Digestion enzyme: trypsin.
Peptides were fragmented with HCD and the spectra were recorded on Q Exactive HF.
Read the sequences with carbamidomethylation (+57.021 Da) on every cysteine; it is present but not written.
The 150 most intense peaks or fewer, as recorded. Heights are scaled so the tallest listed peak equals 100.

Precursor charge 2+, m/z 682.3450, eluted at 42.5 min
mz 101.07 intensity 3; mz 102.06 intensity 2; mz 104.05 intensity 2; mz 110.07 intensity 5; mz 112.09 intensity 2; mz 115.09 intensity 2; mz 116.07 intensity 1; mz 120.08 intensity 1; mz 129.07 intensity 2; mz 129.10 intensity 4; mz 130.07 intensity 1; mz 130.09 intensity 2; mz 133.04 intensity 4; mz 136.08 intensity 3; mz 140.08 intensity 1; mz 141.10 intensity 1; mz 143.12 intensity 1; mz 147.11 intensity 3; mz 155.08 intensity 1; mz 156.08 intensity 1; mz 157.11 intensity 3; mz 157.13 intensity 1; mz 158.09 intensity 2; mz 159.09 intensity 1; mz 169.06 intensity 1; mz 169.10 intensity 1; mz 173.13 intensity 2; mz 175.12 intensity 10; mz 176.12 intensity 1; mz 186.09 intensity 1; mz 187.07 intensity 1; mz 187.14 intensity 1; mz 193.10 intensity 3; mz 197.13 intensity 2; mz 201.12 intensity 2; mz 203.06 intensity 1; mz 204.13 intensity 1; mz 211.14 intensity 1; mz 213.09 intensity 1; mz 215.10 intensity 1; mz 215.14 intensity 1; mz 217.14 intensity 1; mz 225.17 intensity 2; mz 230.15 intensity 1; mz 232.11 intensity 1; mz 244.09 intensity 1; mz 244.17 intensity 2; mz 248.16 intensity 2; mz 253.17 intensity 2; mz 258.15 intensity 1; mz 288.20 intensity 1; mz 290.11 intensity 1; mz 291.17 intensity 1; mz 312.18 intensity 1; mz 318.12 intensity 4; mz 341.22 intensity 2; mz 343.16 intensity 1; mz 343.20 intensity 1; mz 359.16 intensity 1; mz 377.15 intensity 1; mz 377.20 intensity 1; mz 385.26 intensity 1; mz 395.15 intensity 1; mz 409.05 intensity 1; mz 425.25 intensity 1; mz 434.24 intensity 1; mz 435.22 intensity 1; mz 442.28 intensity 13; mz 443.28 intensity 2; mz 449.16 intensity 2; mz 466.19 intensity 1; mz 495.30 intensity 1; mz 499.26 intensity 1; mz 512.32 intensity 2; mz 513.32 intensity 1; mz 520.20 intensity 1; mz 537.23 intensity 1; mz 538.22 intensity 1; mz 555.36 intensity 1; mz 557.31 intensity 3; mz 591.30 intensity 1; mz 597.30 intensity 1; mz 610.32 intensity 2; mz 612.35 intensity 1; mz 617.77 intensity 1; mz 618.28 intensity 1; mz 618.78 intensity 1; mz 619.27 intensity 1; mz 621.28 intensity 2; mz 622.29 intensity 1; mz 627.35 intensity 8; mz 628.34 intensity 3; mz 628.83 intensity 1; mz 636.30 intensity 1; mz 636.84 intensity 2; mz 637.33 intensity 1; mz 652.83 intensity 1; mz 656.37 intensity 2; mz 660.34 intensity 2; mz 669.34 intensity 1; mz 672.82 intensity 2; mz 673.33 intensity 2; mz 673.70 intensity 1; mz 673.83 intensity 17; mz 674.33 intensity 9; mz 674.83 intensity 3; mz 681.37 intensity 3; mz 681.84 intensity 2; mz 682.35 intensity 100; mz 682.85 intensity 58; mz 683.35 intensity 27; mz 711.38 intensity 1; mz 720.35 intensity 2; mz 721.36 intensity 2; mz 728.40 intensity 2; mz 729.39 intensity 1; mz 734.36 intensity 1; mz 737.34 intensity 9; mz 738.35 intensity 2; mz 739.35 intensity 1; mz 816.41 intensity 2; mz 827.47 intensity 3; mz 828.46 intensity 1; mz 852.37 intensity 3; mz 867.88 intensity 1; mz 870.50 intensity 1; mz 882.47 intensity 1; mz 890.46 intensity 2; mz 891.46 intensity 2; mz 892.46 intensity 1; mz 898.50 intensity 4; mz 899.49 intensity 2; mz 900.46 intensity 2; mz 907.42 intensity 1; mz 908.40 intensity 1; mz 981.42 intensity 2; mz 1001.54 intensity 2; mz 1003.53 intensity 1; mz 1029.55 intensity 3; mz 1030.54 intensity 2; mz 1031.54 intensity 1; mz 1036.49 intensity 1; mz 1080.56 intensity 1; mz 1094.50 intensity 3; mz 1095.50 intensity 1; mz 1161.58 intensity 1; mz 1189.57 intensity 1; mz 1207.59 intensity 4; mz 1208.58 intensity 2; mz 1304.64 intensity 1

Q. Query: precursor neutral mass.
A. By the relation M = (m/z − 1.00728) × 2, M is 1362.675 Da.

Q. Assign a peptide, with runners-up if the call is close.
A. RLIEDTVAMCR
P(correct): 0.99

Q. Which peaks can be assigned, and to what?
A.
175.12	y1
466.19	y3
537.23	y4
636.30	y5
737.34	y6
852.37	y7
981.42	y8
1094.50	y9
1207.59	y10
512.32	b4
627.35	b5
728.40	b6
827.47	b7
898.50	b8
1029.55	b9
1189.57	b10
157.11	y1-H2O
158.09	y1-NH3
318.12	y2-NH3
449.16	y3-NH3
520.20	y4-NH3
619.27	y5-NH3
253.17	b2-NH3
495.30	b4-NH3
610.32	b5-NH3
711.38	b6-NH3
870.50	a8
1001.54	a9
1161.58	a10
673.33	prec-H2O(2+)
673.83	prec-NH3(2+)
682.35	prec(2+)
102.06	Imm-E
104.05	Imm-M
112.09	Imm-R-NH3
133.04	Imm-C(cam)
176.12	y1+i
674.33	prec-NH3(2+)+i
674.83	prec-NH3(2+)+2i
682.85	prec(2+)+i
683.35	prec(2+)+2i
729.39	b6+i
738.35	y6+i
739.35	y6+2i
1095.50	y9+i

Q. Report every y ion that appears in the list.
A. y1, y3, y4, y5, y6, y7, y8, y9 and y10.

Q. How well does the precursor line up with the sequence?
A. The mass error is +0.5 ppm, as the calculated m/z is 682.3447.

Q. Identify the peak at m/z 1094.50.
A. The annotation at m/z 1094.50 is y9, which stands for the last 9 residues (IEDTVAMCR), charge 1+.

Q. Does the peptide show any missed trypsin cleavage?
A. 1 skipped, after R1.